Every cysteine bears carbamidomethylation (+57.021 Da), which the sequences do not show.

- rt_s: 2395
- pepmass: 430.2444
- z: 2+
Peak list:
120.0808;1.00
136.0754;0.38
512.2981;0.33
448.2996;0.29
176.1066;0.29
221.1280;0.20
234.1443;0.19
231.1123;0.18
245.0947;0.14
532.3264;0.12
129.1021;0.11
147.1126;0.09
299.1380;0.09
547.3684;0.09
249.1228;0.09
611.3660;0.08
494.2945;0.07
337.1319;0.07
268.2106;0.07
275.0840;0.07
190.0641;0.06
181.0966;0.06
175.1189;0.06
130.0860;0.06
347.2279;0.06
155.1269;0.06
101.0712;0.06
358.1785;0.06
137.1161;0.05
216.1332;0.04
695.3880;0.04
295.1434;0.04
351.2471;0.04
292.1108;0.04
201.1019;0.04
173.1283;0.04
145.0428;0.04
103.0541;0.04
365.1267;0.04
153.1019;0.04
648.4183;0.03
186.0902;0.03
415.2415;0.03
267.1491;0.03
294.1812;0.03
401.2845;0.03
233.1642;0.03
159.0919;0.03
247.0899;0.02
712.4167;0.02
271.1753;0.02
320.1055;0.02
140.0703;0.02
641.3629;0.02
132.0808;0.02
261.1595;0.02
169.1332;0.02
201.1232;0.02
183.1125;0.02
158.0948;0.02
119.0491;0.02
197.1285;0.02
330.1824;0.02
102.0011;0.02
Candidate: FTVPM(+15.99)LK(+8.01) 0.99
Modified residues: oxidation on M5 and a heavy SILAC label on K7; Chemical formula: C34[13C]6H66N6[15N]2O10S; Mass error: -2.6 ppm; Bonds covered: 6 of 6; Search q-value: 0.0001; Protein match: X-ray repair cross-complementing protein 6 (XRCC6, P12956); Taxon: Homo sapiens; Residues whose order the peaks leave open: none
Annotation: y1 = 155.1269, y2 = 268.2106, y3 = 415.2415, y4 = 512.2981, y5 = 611.3660, y6 = 712.4167, b2 = 249.1228, y1-18 = 137.1161, y3-64 = 351.2471, y4-64 = 448.2996, y5-64 = 547.3684, y6-64 = 648.4183, y6-17 = 695.3880, b2-18 = 231.1123, b3-18 = 330.1824, b6-64 = 641.3629, a2 = 221.1280, internal PM(+15.99)L = 358.1785, imm. F = 120.0808

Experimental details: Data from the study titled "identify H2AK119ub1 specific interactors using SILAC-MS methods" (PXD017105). The sample was obtained from Homo sapiens. Conditions of this sample: strain: HEK293T; material: nuclear extract pull-down; extract: mononucleosome pull-down, in-gel digest; bait: H2AK119ub1 mononucleosome and unmodified H2A mononucleosome mixed. Protein digestion was performed with trypsin. Precursors were fragmented using HCD; instrument: Q Exactive.